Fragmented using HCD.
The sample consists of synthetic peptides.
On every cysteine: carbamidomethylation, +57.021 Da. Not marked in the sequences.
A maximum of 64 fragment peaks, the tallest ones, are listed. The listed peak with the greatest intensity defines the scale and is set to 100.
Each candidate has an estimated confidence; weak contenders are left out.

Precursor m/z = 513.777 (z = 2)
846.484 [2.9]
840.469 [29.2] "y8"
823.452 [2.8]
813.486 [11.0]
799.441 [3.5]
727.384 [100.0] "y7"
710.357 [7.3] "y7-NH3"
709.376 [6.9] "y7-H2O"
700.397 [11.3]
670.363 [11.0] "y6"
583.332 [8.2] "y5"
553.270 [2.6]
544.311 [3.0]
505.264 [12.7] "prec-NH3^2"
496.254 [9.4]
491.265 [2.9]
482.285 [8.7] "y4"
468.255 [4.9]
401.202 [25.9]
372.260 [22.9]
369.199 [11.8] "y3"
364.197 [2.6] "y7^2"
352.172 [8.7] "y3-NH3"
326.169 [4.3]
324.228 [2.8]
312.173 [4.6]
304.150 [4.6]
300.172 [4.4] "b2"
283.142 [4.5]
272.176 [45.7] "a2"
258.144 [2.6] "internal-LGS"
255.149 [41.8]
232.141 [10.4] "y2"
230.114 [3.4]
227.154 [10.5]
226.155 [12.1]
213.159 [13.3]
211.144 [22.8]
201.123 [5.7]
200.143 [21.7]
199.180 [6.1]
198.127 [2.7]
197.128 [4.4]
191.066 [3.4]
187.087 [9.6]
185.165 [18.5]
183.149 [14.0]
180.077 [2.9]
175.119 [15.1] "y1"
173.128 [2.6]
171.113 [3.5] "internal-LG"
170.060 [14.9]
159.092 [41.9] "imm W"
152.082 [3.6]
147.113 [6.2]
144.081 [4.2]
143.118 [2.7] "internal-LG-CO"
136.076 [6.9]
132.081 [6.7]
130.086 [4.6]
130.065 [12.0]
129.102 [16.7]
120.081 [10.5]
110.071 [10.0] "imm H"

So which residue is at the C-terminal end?
Arginine [R].

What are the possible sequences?
WLGSTLHGR
Confidence: confident, 99%

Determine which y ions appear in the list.
y1, y2, y3, y4, y5, y6, y7 and y8.